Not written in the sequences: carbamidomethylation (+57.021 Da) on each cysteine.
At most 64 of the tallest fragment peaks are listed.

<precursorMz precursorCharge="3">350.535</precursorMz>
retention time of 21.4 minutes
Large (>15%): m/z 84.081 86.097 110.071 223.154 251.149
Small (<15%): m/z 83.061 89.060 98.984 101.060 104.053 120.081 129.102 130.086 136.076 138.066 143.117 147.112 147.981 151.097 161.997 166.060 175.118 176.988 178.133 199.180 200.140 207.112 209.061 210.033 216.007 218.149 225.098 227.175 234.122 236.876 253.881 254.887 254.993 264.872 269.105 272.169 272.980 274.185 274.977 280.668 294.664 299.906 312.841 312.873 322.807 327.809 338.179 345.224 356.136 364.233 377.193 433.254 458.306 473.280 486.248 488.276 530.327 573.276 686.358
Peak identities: [(147.112, "y1"), (218.149, "y2"), (486.248, "y4"), (573.276, "y5"), (686.358, "y6"), (312.841, "y8 3+"), (251.149, "b2"), (364.233, "b3"), (129.102, "y1-H2O"), (130.086, "y1-NH3"), (200.140, "y2-H2O"), (223.154, "a2"), (199.180, "int IL-CO"), (225.098, "int SH"), (227.175, "int IL"), (269.105, "int HM"), (338.179, "int LSH"), (356.136, "int SHM"), (84.081, "immonium K-NH3"), (86.097, "immonium L/I"), (104.053, "immonium M"), (110.071, "immonium H")]
Best match: LHILSHMAK, 99%
Modifications: none; Molecular formula: C47H80N14O11S; Monoisotopic mass: 1048.5852 Da; Matched intensity: 65%; Backbone bonds with an ion: 7 of 8; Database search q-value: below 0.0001; From protein: Polyribonucleotide nucleotidyltransferase (pnp, A0A0K2GJQ2); Protein positions: 529-537; Protein's organism: Nitrospira moscoviensis; Observed mass: 1048.583 Da; Stretches of unproven order: H6-M7

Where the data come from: The sample was taken from Nitrospira moscoviensis. The sample was digested using trypsin. Spectra from Q Exactive.